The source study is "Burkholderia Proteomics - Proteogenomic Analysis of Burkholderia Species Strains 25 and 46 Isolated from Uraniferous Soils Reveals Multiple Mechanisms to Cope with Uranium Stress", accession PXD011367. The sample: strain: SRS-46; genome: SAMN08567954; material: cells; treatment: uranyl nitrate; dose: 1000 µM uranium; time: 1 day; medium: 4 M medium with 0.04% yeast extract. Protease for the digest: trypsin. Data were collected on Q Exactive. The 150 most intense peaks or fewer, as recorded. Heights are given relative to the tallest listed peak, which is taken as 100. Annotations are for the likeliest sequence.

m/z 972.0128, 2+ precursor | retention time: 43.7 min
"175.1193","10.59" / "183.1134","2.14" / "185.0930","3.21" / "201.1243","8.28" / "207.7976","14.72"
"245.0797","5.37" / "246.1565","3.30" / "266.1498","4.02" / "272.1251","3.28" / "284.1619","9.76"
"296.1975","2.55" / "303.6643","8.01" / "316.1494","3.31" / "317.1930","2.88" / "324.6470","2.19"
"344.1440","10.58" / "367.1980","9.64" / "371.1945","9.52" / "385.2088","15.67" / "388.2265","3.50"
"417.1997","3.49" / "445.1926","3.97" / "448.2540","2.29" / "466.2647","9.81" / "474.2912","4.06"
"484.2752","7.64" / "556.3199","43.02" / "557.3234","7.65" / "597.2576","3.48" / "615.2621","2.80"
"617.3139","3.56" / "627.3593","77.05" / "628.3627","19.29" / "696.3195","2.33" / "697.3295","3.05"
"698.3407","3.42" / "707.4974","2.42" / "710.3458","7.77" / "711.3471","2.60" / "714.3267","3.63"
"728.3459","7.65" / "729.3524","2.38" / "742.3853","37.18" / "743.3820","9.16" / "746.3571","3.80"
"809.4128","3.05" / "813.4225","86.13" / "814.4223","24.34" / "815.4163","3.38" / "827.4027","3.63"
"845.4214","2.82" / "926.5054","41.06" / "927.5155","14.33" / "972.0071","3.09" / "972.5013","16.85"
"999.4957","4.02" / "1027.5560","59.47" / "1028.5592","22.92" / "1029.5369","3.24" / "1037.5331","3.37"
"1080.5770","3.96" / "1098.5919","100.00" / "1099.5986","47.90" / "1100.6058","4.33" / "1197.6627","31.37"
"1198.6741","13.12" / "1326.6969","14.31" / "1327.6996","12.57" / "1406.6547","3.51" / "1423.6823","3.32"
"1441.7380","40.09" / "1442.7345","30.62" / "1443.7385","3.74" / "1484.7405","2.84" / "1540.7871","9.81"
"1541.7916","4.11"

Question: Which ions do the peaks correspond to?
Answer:
175.1193 → y1 +R
246.1565 → y2 +A
317.1930 → y3 +A
388.2265 → y4 +A
556.3199 → y6 +PA
627.3593 → y7 +A
742.3853 → y8 +D
813.4225 → y9 +A
926.5054 → y10 +L
1027.5560 → y11 +T
1098.5919 → y12 +A
1197.6627 → y13 +V
1326.6969 → y14 +E
1441.7380 → y15 +D
1540.7871 → y16 +V
201.1243 → b2 +LS
617.3139 → b6
746.3571 → b7 +E
845.4214 → b8 +V
1484.7405 → b15
1080.5770 → y12-H2O
183.1134 → b2-H2O
284.1619 → b3-H2O
385.2088 → b4-H2O
484.2752 → b5-H2O
728.3459 → b7-H2O
999.4957 → b10-H2O
972.0071 → precursor++
316.1494 → internal TVD
344.1440 → internal VDE
371.1945 → internal LADA
417.1997 → internal TTVD
445.1926 → internal TVDE
557.3234 → y6 isotope
628.3627 → y7 isotope
729.3524 → b7-H2O isotope
743.3820 → y8 isotope
814.4223 → y9 isotope
927.5155 → y10 isotope
1028.5592 → y11 isotope
1099.5986 → y12 isotope
1100.6058 → y12 2nd isotope
1198.6741 → y13 isotope
1327.6996 → y14 isotope
1442.7345 → y15 isotope
1443.7385 → y15 2nd isotope
1541.7916 → y16 isotope

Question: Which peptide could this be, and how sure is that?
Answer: {"LSTTVDEVATLADAPAAAAR": 0.99}